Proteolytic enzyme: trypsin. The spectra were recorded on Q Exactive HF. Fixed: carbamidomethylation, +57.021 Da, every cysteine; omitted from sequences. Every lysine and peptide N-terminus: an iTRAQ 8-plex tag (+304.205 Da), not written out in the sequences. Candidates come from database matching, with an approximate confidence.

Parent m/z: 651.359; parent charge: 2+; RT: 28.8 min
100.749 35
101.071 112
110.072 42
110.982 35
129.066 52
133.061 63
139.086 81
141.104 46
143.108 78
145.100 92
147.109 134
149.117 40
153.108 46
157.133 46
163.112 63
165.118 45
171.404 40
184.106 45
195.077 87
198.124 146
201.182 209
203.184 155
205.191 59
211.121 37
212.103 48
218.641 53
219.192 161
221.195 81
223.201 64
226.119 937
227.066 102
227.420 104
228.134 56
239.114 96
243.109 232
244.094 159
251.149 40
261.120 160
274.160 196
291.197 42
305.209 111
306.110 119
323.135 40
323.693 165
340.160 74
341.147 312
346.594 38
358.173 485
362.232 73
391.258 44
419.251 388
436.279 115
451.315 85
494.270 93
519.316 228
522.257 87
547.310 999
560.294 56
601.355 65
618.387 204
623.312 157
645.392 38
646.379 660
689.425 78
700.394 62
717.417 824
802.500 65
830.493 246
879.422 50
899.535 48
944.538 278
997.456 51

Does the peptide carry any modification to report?
No, none.

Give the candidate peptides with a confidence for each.
NQVALNPQN (confidence 99%)

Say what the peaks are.
101.071 imm. Q | 133.061 y1 | 184.106 internal NP-CO | 198.124 internal PQ-CO | 212.103 internal NP | 226.119 internal PQ | 228.134 internal QV | 243.109 y2-H2O | 244.094 y2-NH3 | 261.120 y2 | 305.209 tag ion | 340.160 y3-H2O | 341.147 y3-NH3 | 358.173 y3 | 391.258 a1 | 419.251 b1 | 519.316 a2 | 547.310 b2 | 618.387 a3 | 646.379 b3 | 689.425 a4 | 700.394 b4-NH3 | 717.417 b4 | 802.500 a5 | 830.493 b5 | 944.538 b6

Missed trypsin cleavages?
No.

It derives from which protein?
Heat shock protein 70 (HSP70, H2DGR1), residues 57 to 65 (shared; other genes: 3).

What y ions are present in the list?
y1, y2 and y3.

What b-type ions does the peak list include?
b1, b2, b3, b4, b5 and b6.